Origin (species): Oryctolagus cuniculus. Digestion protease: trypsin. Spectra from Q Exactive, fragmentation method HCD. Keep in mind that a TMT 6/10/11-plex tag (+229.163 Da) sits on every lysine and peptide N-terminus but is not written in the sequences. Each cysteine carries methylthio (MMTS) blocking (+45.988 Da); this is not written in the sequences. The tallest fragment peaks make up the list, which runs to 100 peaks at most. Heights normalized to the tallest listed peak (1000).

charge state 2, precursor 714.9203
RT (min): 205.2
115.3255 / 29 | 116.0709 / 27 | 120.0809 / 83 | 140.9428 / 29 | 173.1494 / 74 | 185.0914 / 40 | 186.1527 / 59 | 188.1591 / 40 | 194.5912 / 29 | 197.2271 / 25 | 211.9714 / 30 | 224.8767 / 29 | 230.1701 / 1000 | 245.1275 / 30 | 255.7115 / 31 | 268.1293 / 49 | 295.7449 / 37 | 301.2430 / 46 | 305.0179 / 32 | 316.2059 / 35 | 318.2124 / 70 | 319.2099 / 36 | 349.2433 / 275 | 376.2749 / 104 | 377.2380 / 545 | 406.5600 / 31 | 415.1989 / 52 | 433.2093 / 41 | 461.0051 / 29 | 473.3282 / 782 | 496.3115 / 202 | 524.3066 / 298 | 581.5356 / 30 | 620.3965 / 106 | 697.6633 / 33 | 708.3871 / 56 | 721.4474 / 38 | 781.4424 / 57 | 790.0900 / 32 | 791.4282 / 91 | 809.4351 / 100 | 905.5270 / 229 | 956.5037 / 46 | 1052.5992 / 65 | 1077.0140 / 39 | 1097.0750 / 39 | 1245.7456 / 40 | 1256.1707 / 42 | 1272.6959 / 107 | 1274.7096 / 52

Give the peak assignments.
376.2749 y1 +K, 473.3282 y2 +P, 620.3965 y3 +F, 721.4474 y4 +T, 905.5270 y6 +PS, 1052.5992 y7 +F, 377.2380 b1 +F, 524.3066 b2 +F, 708.3871 b4 +PS, 809.4351 b5 +T, 956.5037 b6 +F, 791.4282 b5-H2O, 349.2433 a1, 496.3115 a2, 781.4424 a5, 185.0914 int. PS, 245.1275 int. FP, 433.2093 int. FPST, 120.0809 imm. F, 230.1701 cleaved tag

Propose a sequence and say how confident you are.
FFPSTFPK (prob. 0.99)

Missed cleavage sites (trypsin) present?
No.

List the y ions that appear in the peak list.
y1, y2, y3, y4, y6 and y7.